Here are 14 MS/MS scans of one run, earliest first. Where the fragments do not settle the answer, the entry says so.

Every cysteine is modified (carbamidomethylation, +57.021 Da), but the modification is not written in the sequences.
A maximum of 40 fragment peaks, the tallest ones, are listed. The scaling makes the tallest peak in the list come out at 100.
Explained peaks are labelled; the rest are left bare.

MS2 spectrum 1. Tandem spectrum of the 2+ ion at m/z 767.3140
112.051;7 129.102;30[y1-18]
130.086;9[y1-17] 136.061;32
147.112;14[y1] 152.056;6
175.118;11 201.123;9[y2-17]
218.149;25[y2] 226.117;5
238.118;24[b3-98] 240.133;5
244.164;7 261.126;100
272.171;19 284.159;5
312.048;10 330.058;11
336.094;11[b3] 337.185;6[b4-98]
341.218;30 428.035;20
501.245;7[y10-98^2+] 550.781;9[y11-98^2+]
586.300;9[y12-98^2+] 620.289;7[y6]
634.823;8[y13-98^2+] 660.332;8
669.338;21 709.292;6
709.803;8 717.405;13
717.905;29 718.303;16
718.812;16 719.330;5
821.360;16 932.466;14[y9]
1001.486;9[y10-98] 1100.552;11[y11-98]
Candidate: S[Phospho]PAVS[Phospho]PSKASEDAK (confidence 99%)
Mods: phosphorylation on S1 and phosphorylation on S5
Cleavages seen: 5 of 13
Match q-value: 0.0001
From protein: Beta-adducin (Add2, Q05764)
Observed mass: 1532.613 Da

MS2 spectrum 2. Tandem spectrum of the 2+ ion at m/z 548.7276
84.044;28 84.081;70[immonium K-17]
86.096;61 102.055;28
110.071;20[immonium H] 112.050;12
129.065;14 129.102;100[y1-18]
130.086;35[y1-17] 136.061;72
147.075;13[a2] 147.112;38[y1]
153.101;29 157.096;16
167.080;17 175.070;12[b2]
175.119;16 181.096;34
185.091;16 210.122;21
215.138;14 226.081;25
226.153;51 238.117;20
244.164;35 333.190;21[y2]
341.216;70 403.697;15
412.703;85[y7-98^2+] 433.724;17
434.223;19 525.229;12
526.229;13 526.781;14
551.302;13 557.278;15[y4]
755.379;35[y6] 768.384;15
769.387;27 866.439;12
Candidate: SSS[Phospho]PTSHWK (confidence 98%)
Mods: phosphorylation on S3
Cleavages seen: 5 of 8
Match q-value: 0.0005
Observed mass: 1095.441 Da

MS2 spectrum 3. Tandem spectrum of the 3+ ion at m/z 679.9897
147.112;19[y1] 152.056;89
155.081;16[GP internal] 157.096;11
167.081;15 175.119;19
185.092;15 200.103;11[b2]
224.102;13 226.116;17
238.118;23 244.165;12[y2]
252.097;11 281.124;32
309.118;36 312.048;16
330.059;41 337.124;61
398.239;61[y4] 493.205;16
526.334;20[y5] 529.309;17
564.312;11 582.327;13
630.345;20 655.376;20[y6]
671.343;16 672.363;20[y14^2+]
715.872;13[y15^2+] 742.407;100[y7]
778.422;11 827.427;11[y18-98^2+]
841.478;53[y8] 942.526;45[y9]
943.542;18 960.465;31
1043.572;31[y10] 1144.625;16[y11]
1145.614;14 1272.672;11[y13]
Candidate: QASGPS[Phospho]SAGATTTVSEKPGPK (confidence 55%); else QAS[Phospho]GPSSAGATTTVSEKPGPK (confidence 35%); else QASGPSS[Phospho]AGATTTVSEKPGPK (confidence 5%)
The doubt is over which residue is modified.
From protein: CAP-Gly domain-containing linker protein 2 (Clip2, O55156)
Observed mass: 2036.947 Da

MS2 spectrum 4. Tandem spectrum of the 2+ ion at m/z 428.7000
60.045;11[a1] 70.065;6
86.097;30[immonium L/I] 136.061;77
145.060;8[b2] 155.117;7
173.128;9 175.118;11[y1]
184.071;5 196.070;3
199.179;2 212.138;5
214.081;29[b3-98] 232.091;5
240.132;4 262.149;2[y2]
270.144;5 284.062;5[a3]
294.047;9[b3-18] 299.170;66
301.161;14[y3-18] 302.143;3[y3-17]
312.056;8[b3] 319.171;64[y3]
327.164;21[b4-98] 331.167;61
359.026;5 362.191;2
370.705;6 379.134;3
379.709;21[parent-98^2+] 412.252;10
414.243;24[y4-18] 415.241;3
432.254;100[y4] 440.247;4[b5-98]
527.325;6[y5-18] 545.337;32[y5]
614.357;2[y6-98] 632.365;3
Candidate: SGS[Phospho]IIGSR (confidence 65%); else S[Phospho]GSIIGSR (confidence 30%)
The doubt is over which residue is modified.
Observed mass: 855.385 Da

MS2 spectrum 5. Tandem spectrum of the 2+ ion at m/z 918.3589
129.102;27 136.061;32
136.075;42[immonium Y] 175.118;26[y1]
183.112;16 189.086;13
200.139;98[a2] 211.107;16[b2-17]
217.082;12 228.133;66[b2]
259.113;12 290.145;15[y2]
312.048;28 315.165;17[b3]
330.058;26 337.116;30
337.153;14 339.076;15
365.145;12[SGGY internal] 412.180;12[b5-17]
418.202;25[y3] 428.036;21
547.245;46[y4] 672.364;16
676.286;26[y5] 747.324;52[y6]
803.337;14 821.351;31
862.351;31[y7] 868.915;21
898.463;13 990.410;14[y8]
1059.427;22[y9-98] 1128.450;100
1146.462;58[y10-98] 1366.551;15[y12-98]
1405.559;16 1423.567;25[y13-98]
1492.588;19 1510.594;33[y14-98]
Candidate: NLSGGYSS[Phospho]QDAEEQDR (confidence 95%)
Mods: phosphorylation on S8
Cleavages seen: 10 of 15
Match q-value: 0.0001
From protein: Tankyrase 1 binding protein 1 (Tnks1bp1, D3ZF26)
Observed mass: 1834.703 Da

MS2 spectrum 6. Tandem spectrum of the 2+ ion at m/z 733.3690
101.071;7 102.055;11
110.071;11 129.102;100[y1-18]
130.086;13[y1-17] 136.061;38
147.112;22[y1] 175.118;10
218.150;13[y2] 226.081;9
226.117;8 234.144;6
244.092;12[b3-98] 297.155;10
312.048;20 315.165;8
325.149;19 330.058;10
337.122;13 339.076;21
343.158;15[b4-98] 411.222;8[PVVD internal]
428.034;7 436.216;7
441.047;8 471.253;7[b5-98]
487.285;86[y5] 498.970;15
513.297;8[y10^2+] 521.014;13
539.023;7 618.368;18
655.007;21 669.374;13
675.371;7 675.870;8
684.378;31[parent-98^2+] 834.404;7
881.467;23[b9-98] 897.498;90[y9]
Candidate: S[Phospho]SSVKPVVDPATAK (confidence 50%); else SSS[Phospho]VKPVVDPATAK (confidence 25%); else SS[Phospho]SVKPVVDPATAK (confidence 15%)
The doubt is over which residue is modified.
From protein: Anamorsin (Ciapin1, Q5XID1)
Observed mass: 1464.723 Da

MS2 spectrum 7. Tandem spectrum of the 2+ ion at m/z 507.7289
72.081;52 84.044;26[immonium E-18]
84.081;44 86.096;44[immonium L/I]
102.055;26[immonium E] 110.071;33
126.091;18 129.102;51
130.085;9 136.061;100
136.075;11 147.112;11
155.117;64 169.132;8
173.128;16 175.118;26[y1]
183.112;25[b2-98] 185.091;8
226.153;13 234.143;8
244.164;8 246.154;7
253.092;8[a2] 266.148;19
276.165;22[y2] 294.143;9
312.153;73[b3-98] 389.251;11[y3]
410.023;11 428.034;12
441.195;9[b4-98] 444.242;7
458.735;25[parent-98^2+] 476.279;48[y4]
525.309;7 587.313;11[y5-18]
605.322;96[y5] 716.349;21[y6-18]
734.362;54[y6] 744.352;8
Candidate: S[Phospho]LEESITR (confidence 99%)
Mods: phosphorylation on S1
Cleavages seen: 6 of 7
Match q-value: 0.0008
From protein: Paralemmin-1 (Palm, Q920Q0)
Observed mass: 1013.443 Da

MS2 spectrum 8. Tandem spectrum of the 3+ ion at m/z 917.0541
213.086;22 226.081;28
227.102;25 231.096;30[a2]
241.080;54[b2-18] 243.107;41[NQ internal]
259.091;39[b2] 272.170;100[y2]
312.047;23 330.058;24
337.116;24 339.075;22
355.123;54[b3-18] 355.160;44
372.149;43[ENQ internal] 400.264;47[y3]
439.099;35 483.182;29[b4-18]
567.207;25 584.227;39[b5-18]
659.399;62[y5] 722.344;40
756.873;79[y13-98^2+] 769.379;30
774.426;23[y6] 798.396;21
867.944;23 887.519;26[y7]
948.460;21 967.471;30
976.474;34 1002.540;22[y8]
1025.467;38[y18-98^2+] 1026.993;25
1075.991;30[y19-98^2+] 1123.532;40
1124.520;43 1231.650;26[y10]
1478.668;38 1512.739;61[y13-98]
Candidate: EENQTGPTTT[Phospho]PS[Phospho]DTQDLDMKKPR (confidence 60%); else EENQTGPT[Phospho]TTPS[Phospho]DTQDLDMKKPR (confidence 20%); else EENQTGPTT[Phospho]TPS[Phospho]DTQDLDMKKPR (confidence 15%)
The doubt is over which residue is modified.
From protein: Paralemmin-1 (Palm, Q920Q0)
Observed mass: 2748.140 Da

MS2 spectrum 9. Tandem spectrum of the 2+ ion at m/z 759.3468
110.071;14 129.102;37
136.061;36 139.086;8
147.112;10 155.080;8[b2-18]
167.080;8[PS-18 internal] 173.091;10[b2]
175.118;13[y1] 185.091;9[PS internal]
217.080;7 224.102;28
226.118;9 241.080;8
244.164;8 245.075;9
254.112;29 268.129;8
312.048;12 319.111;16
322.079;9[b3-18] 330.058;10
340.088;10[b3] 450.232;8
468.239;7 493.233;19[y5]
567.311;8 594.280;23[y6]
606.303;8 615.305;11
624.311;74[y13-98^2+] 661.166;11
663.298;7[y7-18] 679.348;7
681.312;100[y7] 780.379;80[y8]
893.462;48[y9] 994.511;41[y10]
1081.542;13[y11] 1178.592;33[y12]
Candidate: ATS[Phospho]PSTLVSTGSSSR (confidence 99%)
Mods: phosphorylation on S3
Cleavages seen: 10 of 14
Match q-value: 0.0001
From protein: Microtubule-associated protein 4 (Map4, Q5M7W5)
Observed mass: 1516.679 Da

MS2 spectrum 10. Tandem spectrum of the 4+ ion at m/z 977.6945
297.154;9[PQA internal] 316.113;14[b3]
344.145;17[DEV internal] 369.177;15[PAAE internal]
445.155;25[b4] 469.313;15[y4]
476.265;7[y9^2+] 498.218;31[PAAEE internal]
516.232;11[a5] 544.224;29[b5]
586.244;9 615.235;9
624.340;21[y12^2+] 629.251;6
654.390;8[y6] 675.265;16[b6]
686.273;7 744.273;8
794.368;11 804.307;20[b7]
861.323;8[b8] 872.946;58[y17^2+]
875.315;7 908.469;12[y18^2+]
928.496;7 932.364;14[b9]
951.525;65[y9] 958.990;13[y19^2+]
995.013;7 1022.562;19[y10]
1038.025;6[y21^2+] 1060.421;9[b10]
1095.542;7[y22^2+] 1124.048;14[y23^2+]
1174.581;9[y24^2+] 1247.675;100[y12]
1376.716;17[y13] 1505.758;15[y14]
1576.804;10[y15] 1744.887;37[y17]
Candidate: AEDEVMEGAQGGEDAATGDSATAPAAEEPQAPAENAPKPK (confidence 99%)
Mods: none
Cleavages seen: 23 of 39
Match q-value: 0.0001
Observed mass: 3906.749 Da

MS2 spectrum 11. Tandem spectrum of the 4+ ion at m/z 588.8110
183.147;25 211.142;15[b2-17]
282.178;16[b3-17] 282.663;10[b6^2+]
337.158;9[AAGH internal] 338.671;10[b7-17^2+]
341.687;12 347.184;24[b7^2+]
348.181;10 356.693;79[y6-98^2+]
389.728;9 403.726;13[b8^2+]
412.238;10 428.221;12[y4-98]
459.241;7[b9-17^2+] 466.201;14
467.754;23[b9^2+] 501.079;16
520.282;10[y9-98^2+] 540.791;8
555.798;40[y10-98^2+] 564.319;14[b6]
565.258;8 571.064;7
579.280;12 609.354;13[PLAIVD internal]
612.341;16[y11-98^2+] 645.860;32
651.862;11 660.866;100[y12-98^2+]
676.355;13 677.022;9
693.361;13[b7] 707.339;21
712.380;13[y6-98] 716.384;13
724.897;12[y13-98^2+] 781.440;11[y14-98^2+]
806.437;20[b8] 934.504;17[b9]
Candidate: KVAAGHELQPLAIVDQRPSS[Phospho]R (confidence 55%); else KVAAGHELQPLAIVDQRPS[Phospho]SR (confidence 35%)
The doubt is over which residue is modified.
From protein: Gap junction alpha-1 protein (Gja1, P08050)
Observed mass: 2351.215 Da

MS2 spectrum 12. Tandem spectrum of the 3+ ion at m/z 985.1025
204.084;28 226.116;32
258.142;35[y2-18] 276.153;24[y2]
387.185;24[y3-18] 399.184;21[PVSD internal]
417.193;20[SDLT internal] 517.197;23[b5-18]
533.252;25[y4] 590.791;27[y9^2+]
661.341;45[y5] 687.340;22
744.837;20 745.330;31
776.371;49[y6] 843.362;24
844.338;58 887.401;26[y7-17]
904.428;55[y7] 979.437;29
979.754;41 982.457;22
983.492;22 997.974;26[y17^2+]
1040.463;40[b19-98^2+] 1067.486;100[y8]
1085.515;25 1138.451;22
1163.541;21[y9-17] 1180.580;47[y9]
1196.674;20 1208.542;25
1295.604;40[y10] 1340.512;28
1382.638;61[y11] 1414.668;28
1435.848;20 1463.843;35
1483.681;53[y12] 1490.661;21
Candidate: QGFSDKES[Phospho]PVSDLTSDLYQDKQEEK (confidence 55%); else QGFS[Phospho]DKESPVSDLTSDLYQDKQEEK (confidence 35%)
The doubt is over which residue is modified.
From protein: Microtubule-associated protein 1B (Map1b, P15205)
Observed mass: 2952.286 Da

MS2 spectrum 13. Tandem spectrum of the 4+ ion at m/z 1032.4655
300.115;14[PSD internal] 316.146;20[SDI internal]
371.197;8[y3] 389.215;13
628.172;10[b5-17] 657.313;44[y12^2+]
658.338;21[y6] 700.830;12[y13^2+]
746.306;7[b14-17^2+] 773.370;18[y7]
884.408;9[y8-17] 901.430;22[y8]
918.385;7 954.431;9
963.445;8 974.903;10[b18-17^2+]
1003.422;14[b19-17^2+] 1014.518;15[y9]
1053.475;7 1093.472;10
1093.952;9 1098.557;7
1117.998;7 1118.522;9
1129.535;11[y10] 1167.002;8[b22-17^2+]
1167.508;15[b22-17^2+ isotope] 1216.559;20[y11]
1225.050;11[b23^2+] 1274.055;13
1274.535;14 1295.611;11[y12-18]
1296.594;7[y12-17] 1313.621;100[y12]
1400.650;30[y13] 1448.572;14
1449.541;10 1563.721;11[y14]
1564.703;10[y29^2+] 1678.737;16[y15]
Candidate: QS[Phospho]PDHPTVGAGMLHITENGPTEVDYSPSDIQDSSLSHK (confidence 75%); else QSPDHPTVGAGMLHITENGPT[Phospho]EVDYSPSDIQDSSLSHK (confidence 5%); else QSPDHPTVGAGMLHIT[Phospho]ENGPTEVDYSPSDIQDSSLSHK (confidence 5%)
The doubt is over which residue is modified.
From protein: Microtubule-associated protein 1B (Map1b, P15205)
Observed mass: 4125.833 Da

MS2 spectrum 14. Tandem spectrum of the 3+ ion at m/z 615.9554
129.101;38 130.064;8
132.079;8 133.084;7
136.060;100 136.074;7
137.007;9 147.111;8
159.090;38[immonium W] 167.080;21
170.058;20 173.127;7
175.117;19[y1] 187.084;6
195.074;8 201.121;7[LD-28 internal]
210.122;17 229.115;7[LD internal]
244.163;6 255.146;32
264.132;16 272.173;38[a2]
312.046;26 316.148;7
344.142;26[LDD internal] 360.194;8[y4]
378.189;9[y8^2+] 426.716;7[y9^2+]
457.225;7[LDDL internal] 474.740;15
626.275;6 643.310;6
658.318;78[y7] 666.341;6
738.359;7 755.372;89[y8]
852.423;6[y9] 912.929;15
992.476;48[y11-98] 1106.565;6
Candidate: WLDDLLAS[Phospho]PPPNSGGAR (confidence 90%)
Mods: phosphorylation on S8
Cleavages seen: 5 of 16
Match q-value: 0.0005
From protein: Tankyrase 1 binding protein 1 (Tnks1bp1, D3ZF26)
Observed mass: 1844.844 Da

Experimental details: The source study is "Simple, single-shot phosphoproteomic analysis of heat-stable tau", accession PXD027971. The study covers Macaca mulatta and Rattus norvegicus. Proteolysis was carried out with trypsin. Instrument: Q Exactive.